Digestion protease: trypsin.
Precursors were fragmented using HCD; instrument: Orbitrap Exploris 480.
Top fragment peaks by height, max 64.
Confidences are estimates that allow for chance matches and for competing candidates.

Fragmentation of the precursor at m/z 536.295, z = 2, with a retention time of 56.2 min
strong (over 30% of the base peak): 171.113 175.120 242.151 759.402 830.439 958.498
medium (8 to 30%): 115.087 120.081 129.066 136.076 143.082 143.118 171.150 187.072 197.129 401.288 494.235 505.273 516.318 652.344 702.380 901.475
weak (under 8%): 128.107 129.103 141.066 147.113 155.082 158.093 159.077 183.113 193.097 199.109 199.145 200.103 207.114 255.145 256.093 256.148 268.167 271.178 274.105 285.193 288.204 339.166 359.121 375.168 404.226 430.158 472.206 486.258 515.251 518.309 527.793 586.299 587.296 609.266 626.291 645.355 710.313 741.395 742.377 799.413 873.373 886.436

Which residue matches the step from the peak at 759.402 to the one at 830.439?
The distance between the peaks is 71.037, which fits the residue mass of alanine (A), 71.037.

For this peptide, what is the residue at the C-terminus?
Arginine [R].

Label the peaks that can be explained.
175.120 → y1
288.204 → y2
401.288 → y3
516.318 → y4
645.355 → y5
702.380 → y6
759.402 → y7
830.439 → y8
901.475 → y9
958.498 → y10
171.113 → b2
242.151 → b3
158.093 → y1-NH3
271.178 → y2-NH3
741.395 → y7-H2O
742.377 → y7-NH3
143.118 → a2
115.087 → int. AA-CO
129.066 → int. GA
143.082 → int. AA
159.077 → int. GE-CO
187.072 → int. GE
200.103 → int. GAA
359.121 → int. GGED

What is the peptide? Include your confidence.
LGAAGGEDIIR
Probability correct: 99%
Runners-up: none

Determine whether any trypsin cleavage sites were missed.
No.

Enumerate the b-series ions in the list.
b2 and b3.

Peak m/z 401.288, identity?
The signal at m/z 401.288 corresponds to y3, namely the last 3 residues (IIR), charge 1+.